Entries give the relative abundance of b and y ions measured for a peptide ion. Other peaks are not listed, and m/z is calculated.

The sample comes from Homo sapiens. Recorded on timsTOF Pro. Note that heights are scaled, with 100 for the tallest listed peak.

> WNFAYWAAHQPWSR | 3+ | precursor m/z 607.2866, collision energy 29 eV
(301.130,17) <b2>
(405.704,14) <y6(2+)>
(441.222,18) <y7(2+)>
(448.198,12) <b3>
(448.230,27) <y3>
(476.741,21) <y8(2+)>
(519.235,14) <b4>
(545.283,100) <y4>
(569.781,41) <y9(2+)>
(638.288,8) <b10(2+)>
(651.312,69) <y10(2+)>
(673.342,26) <y5>
(682.298,12) <b5>
(686.815,32) <b11(2+)>
(686.831,57) <y11(2+)>
(760.365,74) <y12(2+)>
(810.401,49) <y6>
(817.387,77) <y13(2+)>
(823.370,11) <b13(2+)>
(868.378,24) <b6>
(881.438,30) <y7>
(939.415,15) <b7>
(952.475,28) <y8>
(1138.554,10) <y9>
(1301.617,12) <y10>
(1372.622,11) <b11>
(1372.655,8) <y11>

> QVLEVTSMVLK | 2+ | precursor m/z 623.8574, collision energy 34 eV
(228.134,13) <b2>
(260.197,25) <y2>
(341.218,16) <b3>
(359.265,27) <y3>
(470.261,20) <b4>
(490.306,5) <y4>
(569.329,19) <b5>
(577.338,47) <y5>
(670.377,12) <b6>
(678.385,97) <y6>
(757.409,16) <b7>
(777.454,100) <y7>
(888.450,12) <b8>
(906.496,65) <y8>
(987.518,16) <b9>
(1019.581,65) <y9>
(1118.649,11) <y10>

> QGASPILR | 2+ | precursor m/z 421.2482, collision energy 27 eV
(257.124,6) <b3>
(288.203,16) <y2>
(344.156,4) <b4>
(401.287,33) <y3>
(441.209,2) <b5>
(498.340,100) <y4>
(554.293,5) <b6>
(585.372,40) <y5>
(656.409,30) <y6>
(667.377,1) <b7>
(713.430,39) <y7>